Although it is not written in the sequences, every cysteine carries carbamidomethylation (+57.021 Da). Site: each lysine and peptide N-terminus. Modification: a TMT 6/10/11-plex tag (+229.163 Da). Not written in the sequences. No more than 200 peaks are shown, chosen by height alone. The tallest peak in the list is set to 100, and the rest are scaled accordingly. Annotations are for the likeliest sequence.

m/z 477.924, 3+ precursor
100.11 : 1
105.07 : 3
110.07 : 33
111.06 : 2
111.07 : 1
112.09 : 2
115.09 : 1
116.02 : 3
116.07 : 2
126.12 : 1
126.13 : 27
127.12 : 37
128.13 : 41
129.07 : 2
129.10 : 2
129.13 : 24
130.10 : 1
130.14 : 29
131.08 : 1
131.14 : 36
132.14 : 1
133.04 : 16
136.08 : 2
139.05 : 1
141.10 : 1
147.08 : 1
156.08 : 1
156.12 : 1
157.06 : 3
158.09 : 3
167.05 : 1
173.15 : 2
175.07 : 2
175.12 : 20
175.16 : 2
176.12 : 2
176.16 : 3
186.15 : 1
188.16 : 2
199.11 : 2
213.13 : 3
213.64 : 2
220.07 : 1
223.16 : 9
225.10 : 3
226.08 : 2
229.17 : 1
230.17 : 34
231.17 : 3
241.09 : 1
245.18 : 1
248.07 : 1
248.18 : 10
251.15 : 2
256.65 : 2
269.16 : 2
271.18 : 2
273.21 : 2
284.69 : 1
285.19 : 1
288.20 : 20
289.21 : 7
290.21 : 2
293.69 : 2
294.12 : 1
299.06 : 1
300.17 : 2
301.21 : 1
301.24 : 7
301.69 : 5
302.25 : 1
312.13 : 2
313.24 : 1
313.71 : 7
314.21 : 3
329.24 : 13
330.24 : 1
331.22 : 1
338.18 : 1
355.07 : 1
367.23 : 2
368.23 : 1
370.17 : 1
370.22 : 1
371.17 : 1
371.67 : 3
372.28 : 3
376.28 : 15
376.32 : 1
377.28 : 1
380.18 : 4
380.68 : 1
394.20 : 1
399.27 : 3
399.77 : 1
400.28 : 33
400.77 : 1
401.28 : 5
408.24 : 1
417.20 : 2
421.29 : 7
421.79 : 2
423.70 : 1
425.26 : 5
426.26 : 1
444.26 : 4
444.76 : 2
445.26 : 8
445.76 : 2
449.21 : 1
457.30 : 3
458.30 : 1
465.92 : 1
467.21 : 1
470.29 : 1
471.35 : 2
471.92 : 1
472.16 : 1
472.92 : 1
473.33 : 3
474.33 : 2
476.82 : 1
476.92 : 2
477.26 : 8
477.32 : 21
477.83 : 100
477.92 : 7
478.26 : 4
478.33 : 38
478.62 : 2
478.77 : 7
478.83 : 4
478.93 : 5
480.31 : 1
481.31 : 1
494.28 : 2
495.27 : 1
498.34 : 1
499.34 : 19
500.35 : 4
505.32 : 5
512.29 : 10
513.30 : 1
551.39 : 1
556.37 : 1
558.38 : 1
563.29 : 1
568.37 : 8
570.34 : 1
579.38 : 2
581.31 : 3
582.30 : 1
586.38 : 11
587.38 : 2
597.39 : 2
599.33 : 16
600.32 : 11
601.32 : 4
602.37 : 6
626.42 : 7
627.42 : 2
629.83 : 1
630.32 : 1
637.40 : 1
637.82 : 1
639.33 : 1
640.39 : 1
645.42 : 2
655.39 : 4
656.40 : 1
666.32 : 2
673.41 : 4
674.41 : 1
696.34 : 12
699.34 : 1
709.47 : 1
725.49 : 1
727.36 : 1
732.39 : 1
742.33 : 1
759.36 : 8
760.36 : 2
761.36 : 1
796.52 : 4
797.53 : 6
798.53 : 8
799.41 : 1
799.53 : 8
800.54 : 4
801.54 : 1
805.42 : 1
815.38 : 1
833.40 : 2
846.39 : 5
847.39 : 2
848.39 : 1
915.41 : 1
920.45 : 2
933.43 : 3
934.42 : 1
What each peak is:
* 110.07 = Imm-H
* 111.07 = Imm-H isotope
* 112.09 = Imm-R-NH3
* 126.12 = tag reporter
* 126.13 = tag reporter
* 127.12 = tag reporter
* 128.13 = tag reporter
* 129.13 = tag reporter
* 130.14 = tag reporter
* 131.14 = tag reporter
* 132.14 = tag reporter isotope
* 133.04 = Imm-C(cam)
* 147.08 = int SS-CO
* 157.06 = int SS-H2O
* 158.09 = y1-NH3
* 175.07 = int SS
* 175.12 = y1
* 176.12 = y1 isotope
* 213.13 = y3^2
* 213.64 = y3^2 isotope
* 220.07 = int SC-CO
* 223.16 = int HI-CO
* 225.10 = int SH
* 230.17 = intact tag
* 231.17 = intact tag isotope
* 248.07 = int SC
* 251.15 = int HI
* 256.65 = y4^2
* 271.18 = y2-NH3
* 288.20 = y2
* 289.21 = y2 isotope
* 294.12 = int SSH-H2O
* 300.17 = y5^2
* 301.24 = a1
* 302.25 = a1 isotope
* 312.13 = int SSH
* 329.24 = b1
* 330.24 = b1 isotope
* 338.18 = int SHI
* 371.67 = y6-NH3^2
* 372.28 = a2
* 380.18 = y6^2
* 380.68 = y6^2 isotope
* 400.28 = b2
* 401.28 = b2 isotope
* 408.24 = y3-NH3
* 423.70 = y7^2
* 425.26 = y3
* 426.26 = y3 isotope
* 467.21 = y8^2
* 471.35 = a3
* 471.92 = prec-H2O^3
* 472.16 = int CSSH
* 477.92 = prec^3
* 494.28 = y4-H2O
* 495.27 = y4-NH3
* 499.34 = b3
* 500.35 = b3 isotope
* 512.29 = y4
* 513.30 = y4 isotope
* 558.38 = a4
* 568.37 = b4-H2O
* 581.31 = y5-H2O
* 582.30 = y5-NH3
* 586.38 = b4
* 587.38 = b4 isotope
* 599.33 = y5
* 645.42 = a5
* 655.39 = b5-H2O
* 656.40 = b5-H2O isotope
* 673.41 = b5
* 674.41 = b5 isotope
* 742.33 = y6-NH3
* 759.36 = y6
* 760.36 = y6 isotope
* 761.36 = y6 2nd isotope
* 846.39 = y7
* 847.39 = y7 isotope
* 848.39 = y7 2nd isotope
* 915.41 = y8-H2O
* 933.43 = y8
ID: VAVSSCSSHIR
Reliability: firm
Other candidates: none found
Modifications: only the fixed ones
Chemical formula: C56[13C]4H103N18[15N]O19S
Calculated monoisotopic mass: 1430.7503 Da
Bonds covered: 10 of 10
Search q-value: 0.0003
Protein match: Lipopolysaccharide-binding protein (LBP, Q2TBI0)
Taxon: Bos taurus
Observed mass: 1430.750 Da
Order not fixed by the main ion series: none

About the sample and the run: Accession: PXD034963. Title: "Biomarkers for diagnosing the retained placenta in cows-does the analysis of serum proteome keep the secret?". The sample derives from Bos taurus. The study asked whether the serum proteome of dairy cows reveals biomarkers of retained placenta. Serum collected 12-24 h after calving from 9 cows with retained placenta and 6 with physiologic puerperium was compared by TMT-labelled LC-MS/MS, with each run holding five samples plus a pooled internal standard. Sample conditions: material: serum; time: 12-24 h after calving; mixed groups: retained placenta and physiologic puerperium samples plus pooled internal standard. The protease used was trypsin. Run on Q Exactive.